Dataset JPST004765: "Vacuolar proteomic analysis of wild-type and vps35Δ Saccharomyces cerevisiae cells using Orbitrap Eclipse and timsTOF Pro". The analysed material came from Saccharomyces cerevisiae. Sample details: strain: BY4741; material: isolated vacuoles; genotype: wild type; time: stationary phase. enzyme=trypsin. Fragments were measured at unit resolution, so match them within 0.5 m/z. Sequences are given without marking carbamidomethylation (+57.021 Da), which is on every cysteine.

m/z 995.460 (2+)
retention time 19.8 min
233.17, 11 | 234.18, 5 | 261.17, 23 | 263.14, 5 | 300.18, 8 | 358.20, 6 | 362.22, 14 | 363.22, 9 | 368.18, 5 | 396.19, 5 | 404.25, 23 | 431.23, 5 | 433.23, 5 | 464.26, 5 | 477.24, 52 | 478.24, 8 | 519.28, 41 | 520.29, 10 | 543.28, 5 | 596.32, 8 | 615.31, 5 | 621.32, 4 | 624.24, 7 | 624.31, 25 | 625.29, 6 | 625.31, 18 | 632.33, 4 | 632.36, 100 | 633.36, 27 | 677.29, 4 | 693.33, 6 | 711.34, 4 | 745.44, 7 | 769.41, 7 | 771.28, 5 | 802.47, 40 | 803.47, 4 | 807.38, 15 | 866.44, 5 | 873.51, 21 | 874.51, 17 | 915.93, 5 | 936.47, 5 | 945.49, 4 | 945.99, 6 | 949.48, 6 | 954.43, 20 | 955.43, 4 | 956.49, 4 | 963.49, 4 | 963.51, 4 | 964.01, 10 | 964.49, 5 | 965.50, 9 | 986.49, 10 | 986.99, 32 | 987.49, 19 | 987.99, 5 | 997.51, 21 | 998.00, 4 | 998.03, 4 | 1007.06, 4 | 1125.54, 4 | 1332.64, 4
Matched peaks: a2 at 233.17 | b2 at 261.17 | b3 at 362.22 | y4 at 404.25 | b4 at 477.24 | b4 13C at 478.24 | y5 at 519.28 | y5 13C at 520.29 | a5 at 596.32 | y6-NH3 at 615.31 | b5 at 624.31 | b5 13C at 625.29 | y6 at 632.36 | y6 13C at 633.36 | b6-H2O at 693.33 | b6 at 711.34 | y7 at 745.44 | y8 at 802.47 | y8 13C at 803.47 | b7-H2O at 807.38 | y9 at 873.51 | b8-H2O at 936.47 | b8 at 954.43 | b8 13C at 955.43 | precursor-H2O++ at 986.49
Best hit: M[Oxidation]ITDFSNEYAGILDGEAK
Assignment confidence: 99%
Elemental formula: C86H132N20O32S
Theoretical neutral mass: 1988.9037 Da
Intensity explained: 63%
Backbone bonds with an ion: 12 of 17
From protein: Vacuolar protein sorting-associated protein 1 (VPS1, P21576)
Species: Saccharomyces cerevisiae
Precursor neutral mass: 1988.905 Da
Termini: one end was not made by the enzyme